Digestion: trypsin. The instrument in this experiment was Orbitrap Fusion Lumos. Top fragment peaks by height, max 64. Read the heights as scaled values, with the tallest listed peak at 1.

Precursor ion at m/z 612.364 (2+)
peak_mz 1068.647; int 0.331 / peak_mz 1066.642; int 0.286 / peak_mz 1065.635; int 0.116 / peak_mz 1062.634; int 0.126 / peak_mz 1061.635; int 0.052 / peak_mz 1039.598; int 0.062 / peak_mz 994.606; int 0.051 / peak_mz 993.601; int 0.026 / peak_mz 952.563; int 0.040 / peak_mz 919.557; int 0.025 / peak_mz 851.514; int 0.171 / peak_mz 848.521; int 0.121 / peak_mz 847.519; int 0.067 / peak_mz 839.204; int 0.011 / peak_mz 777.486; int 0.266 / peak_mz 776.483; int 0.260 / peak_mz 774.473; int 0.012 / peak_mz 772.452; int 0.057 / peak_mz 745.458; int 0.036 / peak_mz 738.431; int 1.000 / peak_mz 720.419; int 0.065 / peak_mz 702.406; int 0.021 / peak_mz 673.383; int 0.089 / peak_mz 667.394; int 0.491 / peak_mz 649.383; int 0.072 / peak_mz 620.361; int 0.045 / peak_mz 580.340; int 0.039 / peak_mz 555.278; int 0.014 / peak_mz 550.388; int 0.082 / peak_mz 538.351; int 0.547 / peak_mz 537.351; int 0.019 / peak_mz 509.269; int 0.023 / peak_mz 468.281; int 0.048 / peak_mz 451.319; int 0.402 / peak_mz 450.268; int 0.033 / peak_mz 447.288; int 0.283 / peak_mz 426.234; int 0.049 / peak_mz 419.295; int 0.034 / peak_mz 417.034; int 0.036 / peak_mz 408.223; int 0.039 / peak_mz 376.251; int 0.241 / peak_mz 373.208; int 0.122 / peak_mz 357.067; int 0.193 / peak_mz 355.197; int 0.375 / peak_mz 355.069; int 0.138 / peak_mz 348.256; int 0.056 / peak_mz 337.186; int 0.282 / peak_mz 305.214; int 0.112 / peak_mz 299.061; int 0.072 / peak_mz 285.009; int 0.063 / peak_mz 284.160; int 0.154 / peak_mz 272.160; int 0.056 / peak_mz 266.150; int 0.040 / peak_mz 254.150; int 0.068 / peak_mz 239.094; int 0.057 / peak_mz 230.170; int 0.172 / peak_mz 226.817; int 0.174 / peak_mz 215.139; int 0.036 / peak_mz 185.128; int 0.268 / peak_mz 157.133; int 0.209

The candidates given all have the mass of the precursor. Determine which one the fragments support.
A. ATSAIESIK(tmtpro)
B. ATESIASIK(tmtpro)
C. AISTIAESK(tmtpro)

AISTIAESK(tmtpro), option C.

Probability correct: 99%
Annotation: 157.133 a2 | 185.128 b2 | 215.139 int. TI | 254.150 b3-H2O | 272.160 b3 | 305.214 whole tag | 355.197 b4-H2O | 373.208 b4 | 451.319 y1 | 468.281 b5-H2O | 538.351 y2 | 649.383 y3-H2O | 667.394 y3 | 720.419 y4-H2O | 738.431 y4 | 851.514 y5 | 952.563 y6 | 1039.598 y7